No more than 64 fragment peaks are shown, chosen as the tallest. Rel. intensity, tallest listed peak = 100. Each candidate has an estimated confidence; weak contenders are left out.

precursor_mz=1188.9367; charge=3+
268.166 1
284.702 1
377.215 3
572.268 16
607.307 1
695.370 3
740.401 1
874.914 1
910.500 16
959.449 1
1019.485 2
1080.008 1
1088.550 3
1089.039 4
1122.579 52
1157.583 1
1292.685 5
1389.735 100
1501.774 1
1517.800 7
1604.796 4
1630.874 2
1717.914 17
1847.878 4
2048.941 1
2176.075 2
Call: VDKNDPHNVGGDTQTLGVSLQPGLPDGIYTVTTR, fairly high, 90%
Elemental formula: C153H246N44O54; Calculated mass: 3563.7856 Da; Precursor error: +0.7 ppm
Peak annotations:
377.215: y(3)
740.401: y(6)
910.500: y(8)
1122.579: y(10)
1292.685: y(12)
1389.735: y(13)
695.370: y(13)^2
1517.800: y(14)
1630.874: y(15)
1717.914: y(16)
572.268: b(5)
1019.485: b(9)
874.914: b(17)^2
1847.878: b(18)
2176.075: b(21)
1088.550: b(21)^2
959.449: b(19)-17^2
1080.008: b(21)-17^2
268.166: int PGL

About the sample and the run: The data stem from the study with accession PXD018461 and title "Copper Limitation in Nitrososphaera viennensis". Species sampled: Nitrososphaera viennensis EN76. Recorded for this sample: strain: EN76; material: cells; treatment: copper limitation (TETA chelator); time: 13 days; extract: TRIzol protein extract. Proteolysis: trypsin. Data acquired on Q Exactive Plus. Peaks come from MaxQuant's processed lists, in which most multiply charged fragments are given as 1+.